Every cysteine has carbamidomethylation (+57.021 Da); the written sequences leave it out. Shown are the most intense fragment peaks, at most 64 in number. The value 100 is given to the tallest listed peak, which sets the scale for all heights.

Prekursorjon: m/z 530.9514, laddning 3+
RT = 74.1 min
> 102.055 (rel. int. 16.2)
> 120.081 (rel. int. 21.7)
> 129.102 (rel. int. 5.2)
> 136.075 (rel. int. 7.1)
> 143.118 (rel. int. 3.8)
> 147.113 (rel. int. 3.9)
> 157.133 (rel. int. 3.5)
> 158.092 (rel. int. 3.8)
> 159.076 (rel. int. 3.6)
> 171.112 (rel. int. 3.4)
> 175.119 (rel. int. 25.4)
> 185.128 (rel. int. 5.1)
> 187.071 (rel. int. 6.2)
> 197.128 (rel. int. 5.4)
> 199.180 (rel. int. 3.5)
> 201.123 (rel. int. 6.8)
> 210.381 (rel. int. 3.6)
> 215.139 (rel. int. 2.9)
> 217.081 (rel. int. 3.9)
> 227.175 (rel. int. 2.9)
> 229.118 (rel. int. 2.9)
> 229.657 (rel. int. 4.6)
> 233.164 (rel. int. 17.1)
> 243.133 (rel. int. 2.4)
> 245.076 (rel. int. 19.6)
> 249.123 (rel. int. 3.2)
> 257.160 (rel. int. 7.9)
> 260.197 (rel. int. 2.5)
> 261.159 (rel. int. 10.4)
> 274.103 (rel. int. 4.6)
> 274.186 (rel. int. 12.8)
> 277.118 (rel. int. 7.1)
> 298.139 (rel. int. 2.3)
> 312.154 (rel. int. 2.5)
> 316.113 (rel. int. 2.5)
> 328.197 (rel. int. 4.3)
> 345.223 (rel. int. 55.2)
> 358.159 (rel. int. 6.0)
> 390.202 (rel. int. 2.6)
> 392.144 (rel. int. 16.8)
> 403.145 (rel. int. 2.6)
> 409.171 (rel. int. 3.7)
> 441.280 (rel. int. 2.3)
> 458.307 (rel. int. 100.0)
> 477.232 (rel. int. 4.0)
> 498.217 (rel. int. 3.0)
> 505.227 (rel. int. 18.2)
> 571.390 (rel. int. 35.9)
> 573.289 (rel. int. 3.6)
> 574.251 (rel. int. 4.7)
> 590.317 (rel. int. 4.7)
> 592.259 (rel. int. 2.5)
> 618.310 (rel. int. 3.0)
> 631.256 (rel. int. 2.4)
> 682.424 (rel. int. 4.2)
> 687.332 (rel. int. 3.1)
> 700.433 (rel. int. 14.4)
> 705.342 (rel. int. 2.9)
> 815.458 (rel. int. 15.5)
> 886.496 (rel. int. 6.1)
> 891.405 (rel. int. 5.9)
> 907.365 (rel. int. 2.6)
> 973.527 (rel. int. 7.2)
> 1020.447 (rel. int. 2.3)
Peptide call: IFEDLSADEILAVR 99%
PTMs: none
Calculated mass: 1589.8301 Da
Precursor error: +1.4 ppm
Share of listed intensity explained: 91%
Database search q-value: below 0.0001
Order not fixed by the main ion series: I1-F2
What each peak is:
> 102.055 (rel. int. 16.2) = imm(E)
> 120.081 (rel. int. 21.7) = imm(F)
> 129.102 (rel. int. 5.2) = unknown
> 136.075 (rel. int. 7.1) = unknown
> 143.118 (rel. int. 3.8) = internal-AV-CO
> 147.113 (rel. int. 3.9) = unknown
> 157.133 (rel. int. 3.5) = internal-LA-CO
> 158.092 (rel. int. 3.8) = y1-NH3
> 159.076 (rel. int. 3.6) = internal-SA
> 171.112 (rel. int. 3.4) = internal-AV
> 175.119 (rel. int. 25.4) = y1
> 185.128 (rel. int. 5.1) = internal-LA
> 187.071 (rel. int. 6.2) = internal-AD
> 197.128 (rel. int. 5.4) = unknown
> 199.180 (rel. int. 3.5) = internal-IL-CO
> 201.123 (rel. int. 6.8) = internal-LS
> 210.381 (rel. int. 3.6) = unknown
> 215.139 (rel. int. 2.9) = internal-EI-CO
> 217.081 (rel. int. 3.9) = internal-ED-CO
> 227.175 (rel. int. 2.9) = internal-IL
> 229.118 (rel. int. 2.9) = internal-DL
> 229.657 (rel. int. 4.6) = y4^2
> 233.164 (rel. int. 17.1) = a2
> 243.133 (rel. int. 2.4) = internal-EI
> 245.076 (rel. int. 19.6) = internal-ED
> 249.123 (rel. int. 3.2) = internal-FE-CO
> 257.160 (rel. int. 7.9) = y2-NH3
> 260.197 (rel. int. 2.5) = unknown
> 261.159 (rel. int. 10.4) = b2
> 274.103 (rel. int. 4.6) = internal-SAD
> 274.186 (rel. int. 12.8) = y2
> 277.118 (rel. int. 7.1) = internal-FE
> 298.139 (rel. int. 2.3) = unknown
> 312.154 (rel. int. 2.5) = unknown
> 316.113 (rel. int. 2.5) = internal-ADE
> 328.197 (rel. int. 4.3) = y3-NH3
> 345.223 (rel. int. 55.2) = y3
> 358.159 (rel. int. 6.0) = internal-EDL
> 390.202 (rel. int. 2.6) = b3
> 392.144 (rel. int. 16.8) = internal-FED
> 403.145 (rel. int. 2.6) = internal-SADE
> 409.171 (rel. int. 3.7) = unknown
> 441.280 (rel. int. 2.3) = y4-NH3
> 458.307 (rel. int. 100.0) = y4
> 477.232 (rel. int. 4.0) = a4
> 498.217 (rel. int. 3.0) = unknown
> 505.227 (rel. int. 18.2) = b4
> 571.390 (rel. int. 35.9) = y5
> 573.289 (rel. int. 3.6) = unknown
> 574.251 (rel. int. 4.7) = unknown
> 590.317 (rel. int. 4.7) = a5
> 592.259 (rel. int. 2.5) = unknown
> 618.310 (rel. int. 3.0) = b5
> 631.256 (rel. int. 2.4) = unknown
> 682.424 (rel. int. 4.2) = y6-H2O
> 687.332 (rel. int. 3.1) = b6-H2O
> 700.433 (rel. int. 14.4) = y6
> 705.342 (rel. int. 2.9) = b6
> 815.458 (rel. int. 15.5) = y7
> 886.496 (rel. int. 6.1) = y8
> 891.405 (rel. int. 5.9) = b8
> 907.365 (rel. int. 2.6) = unknown
> 973.527 (rel. int. 7.2) = y9
> 1020.447 (rel. int. 2.3) = b9

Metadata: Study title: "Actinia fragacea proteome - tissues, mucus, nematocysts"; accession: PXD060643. The sample analysed here came from Actinia fragacea. Sample details: material: nematocysts; extract: SDT buffer protein extract, trypsin digest. Protease used: trypsin. Spectra were acquired on Q Exactive HF.